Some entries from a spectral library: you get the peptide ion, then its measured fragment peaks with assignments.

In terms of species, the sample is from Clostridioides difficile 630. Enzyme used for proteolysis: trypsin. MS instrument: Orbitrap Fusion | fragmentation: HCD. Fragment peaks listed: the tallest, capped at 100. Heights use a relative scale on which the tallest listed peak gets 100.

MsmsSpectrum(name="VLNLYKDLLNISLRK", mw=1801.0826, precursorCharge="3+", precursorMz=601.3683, mz=np.array([148.53,173.44,185.15,185.16,186.10,200.14,201.12,202.73,202.77,213.16,228.13,244.13,249.16,264.78,292.16,296.20,327.20,341.22,357.22,365.73,375.24,391.20,407.20,416.30,488.32,503.33,520.28,616.42,617.41,634.32,681.91,713.43,730.46,738.45,747.41,786.97,787.47,795.48,795.97,826.53,843.54,846.47,852.02,943.56,956.63,959.55,960.56,1054.63,1071.65,1073.65,1199.75,1320.23,1362.82]), I=np.array([4,100,7,93,4,41,7,5,5,29,47,5,7,4,14,6,21,11,6,8,13,18,6,7,7,58,8,33,6,7,27,17,64,14,8,8,10,24,26,6,36,17,16,11,20,22,7,8,50,11,25,6,20]), ann=["","","","a2+","","y3-NH3++","int. IS","","","b2+","int. LN","int. KD","","","int. YK","","b3+","int. LNL","b6-H2O++","y6++","","int. NLY","","y3+","","y4+","int. LYKD","y5+","","","y11++","b6-H2O+","y6+","y12++","","y13-NH3++","y13-NH3++ isotope","y13++","y13++ isotope","y7-NH3+","y7+","b7+","y14++","","y8+","b8+","","b9-H2O+","y9+","","y10+","","y11+"])
Chance of being right: 99%

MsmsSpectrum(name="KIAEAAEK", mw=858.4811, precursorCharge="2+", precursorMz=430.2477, mz=np.array([147.11,149.05,155.12,157.13,167.05,173.09,173.43,173.44,175.12,185.13,195.11,197.17,200.14,201.09,202.94,208.95,214.19,224.18,226.12,231.11,240.13,242.19,258.15,271.13,272.12,276.16,300.12,313.43,314.17,315.17,343.16,347.19,359.03,361.03,361.14,378.17,385.21,395.19,396.18,401.16,413.20,418.23,444.21,472.20,513.30,529.27,547.27,618.31,731.39]), I=np.array([48,4,9,6,6,8,7,46,7,9,8,47,5,34,4,10,9,10,4,20,21,6,41,6,66,34,5,5,12,9,27,32,28,11,7,8,11,10,12,9,14,45,6,9,6,7,18,100,50]), ann=["y1+","","","int. IA-CO","","int. AE-CO","","","","int. IA","","","","int. AE","","","a2+","b2-H2O+","","","","b2+","y2-H2O+","","int. AEA","y2+","","","int. IAE","","int. AEAA","y3+","","","","","int. IAEA","","","int. EAAE","","y4+","","","b5+","y5-H2O+","y5+","y6+","y7+"])
Chance of being right: 99%

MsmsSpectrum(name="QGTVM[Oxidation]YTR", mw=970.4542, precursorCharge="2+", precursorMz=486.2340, mz=np.array([147.11,158.09,168.08,169.10,171.70,173.13,173.44,175.12,225.10,243.11,257.75,259.14,269.13,276.17,295.48,323.17,341.18,351.16,369.17,414.84,416.16,436.22,439.23,440.24,445.23,459.42,477.23,495.25,505.24,522.27,586.27,621.33,685.33,722.38,731.46,779.41]), I=np.array([7,7,17,8,6,15,100,25,7,9,7,8,11,21,8,36,18,8,12,8,12,17,48,11,52,8,24,9,9,79,45,19,9,29,10,24]), ann=["","a2+","b2-H2O+","","","","","y1+","","","","a3+","b3-H2O+","y2+","","","","","b4-NH3+","","","","y3+","","","","prec-H2O++","","","y4-CH4SO+","y4+","y5-CH4SO+","y5+","y6-CH4SO+","",""])
Chance of being right: 99%

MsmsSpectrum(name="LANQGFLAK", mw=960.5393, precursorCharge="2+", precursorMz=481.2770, mz=np.array([147.11,157.12,157.13,158.09,173.13,173.44,175.12,180.08,185.13,186.09,197.13,201.12,205.10,208.07,215.14,218.15,219.15,225.12,226.08,226.15,237.10,237.12,243.11,243.13,248.16,251.10,259.14,262.15,265.09,276.17,283.11,287.17,299.17,300.13,305.18,318.18,331.23,333.15,341.18,342.67,354.14,367.73,371.70,372.19,385.15,389.22,404.25,405.15,413.14,415.23,419.20,423.16,423.24,430.17,435.76,438.23,439.23,447.20,456.19,478.30,490.25,501.21,505.30,518.24,526.23,532.30,535.32,538.32,551.80,569.28,576.33,586.31,590.33,597.26,597.79,600.32,605.29,607.36,608.36,614.29,638.37,645.37,646.36,663.38,673.37,694.39,695.39,735.40,742.39,743.37,744.41,751.41,752.41,760.40,762.41,777.43,796.39,831.44,848.47,877.44]), I=np.array([48,7,100,7,11,82,24,48,49,8,36,10,8,26,70,51,12,7,9,15,9,6,24,8,9,13,6,26,14,7,7,8,6,14,29,20,36,11,10,10,8,6,18,12,6,7,13,7,8,12,14,7,7,11,6,8,6,18,9,18,6,10,16,7,9,6,54,7,18,7,9,10,6,7,10,15,13,7,9,9,6,8,19,17,9,7,22,7,8,9,7,15,33,17,13,62,7,16,56,24]), ann=["y1+","","a2+","","","","","","b2+","","","y2-NH3+","","","","y2+","","","","","","","","","","","","","","","","","b3+","int. NQG","","int. GFL","y3+","int. QGF","","","","","","","","y7++","","","","","","","","","","","","int. NQGF","","y4+","","","","","","","y5+","","","","","","","","","","","","","b6-NH3+","","","y6-NH3+","y6+","","","","","","","b7+","","","y7-NH3+","","y7+","","y8-NH3+","y8+",""])
Chance of being right: 99%

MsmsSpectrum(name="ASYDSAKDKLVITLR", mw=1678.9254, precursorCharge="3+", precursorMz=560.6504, mz=np.array([147.11,153.07,159.08,171.08,173.44,173.45,175.12,183.15,185.16,187.14,189.09,199.18,200.14,208.85,213.16,215.14,217.08,223.11,226.12,233.09,243.14,244.13,251.10,255.15,256.09,260.20,271.18,272.17,279.10,288.20,304.13,348.12,366.13,372.22,389.25,395.75,402.20,407.27,415.23,419.16,421.80,437.17,485.31,496.77,502.33,517.22,525.31,526.27,528.77,530.29,531.28,540.28,543.35,578.88,584.37,601.40,611.39,622.39,625.36,643.38,645.33,670.90,671.39,679.90,680.29,699.39,714.49,740.40,741.39,742.44,752.44,758.41,761.44,767.33,787.92,804.95,808.38,838.36,842.58,857.48,858.47,921.47,957.61,966.45,991.49,1020.54,1055.46,1085.69,1086.71,1156.73,1243.79,1312.89]), I=np.array([11,3,29,3,64,3,31,4,17,5,15,3,9,3,11,7,5,42,6,7,4,5,21,3,5,5,5,7,20,5,7,4,14,12,47,4,5,4,5,5,4,5,9,5,100,8,4,5,4,7,5,6,15,12,4,92,4,49,4,9,15,10,17,61,6,5,52,7,8,11,7,6,49,6,5,28,5,7,28,8,6,5,54,6,4,6,5,15,8,5,5,4]), ann=["","","b2+","","","","y1+","","int. LV-CO","int. IT-CO","","","int. AK","","int. LV","int. IT","","int. SY-CO","","int. SY-H2O","","int. KD","int. SY","","","","y2-NH3+","","int. YD","y2+","b3-H2O+","int. SYD-H2O","int. SYD","y3-NH3+","y3+","","int. DSAK","","","b4-H2O+","y7++","b4+","y4-NH3+","","y4+","","","","","","","","y9++","y10++","y5-NH3+","y5+","","y11++","","","","y12-H2O++","y12-NH3++","y12++","","","y6+","","","","y13-H2O++","","y13++","","","y14++","","b8+","y7+","","","","y8+","b9+","","","","y9+","","y10+","",""])
Chance of being right: 99%

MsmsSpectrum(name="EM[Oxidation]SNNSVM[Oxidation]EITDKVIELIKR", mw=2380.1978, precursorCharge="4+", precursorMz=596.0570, mz=np.array([149.02,149.44,149.46,149.47,149.48,167.03,167.08,173.44,175.12,195.08,202.08,213.09,249.14,259.07,268.81,275.17,277.09,356.07,357.07,529.38,607.88,658.43,661.23,664.42,719.94,728.94,770.46,771.51,802.47,870.58,1214.75,1562.02,1693.18]), I=np.array([14,10,18,29,15,8,15,100,17,14,9,10,8,34,7,12,19,18,32,18,21,41,13,21,11,21,21,35,42,30,14,10,9]), ann=["","","","","","","","","y1+","","int. SN","b2-CH4SO+","","b2-H2O+","","","b2+","","","y4+","y10++","y5+","b6-H2O+","y11++","y12-H2O++","y12++","y13-CH4SO++","y6+","y13++","y7+","y10+","",""])
Chance of being right: 99%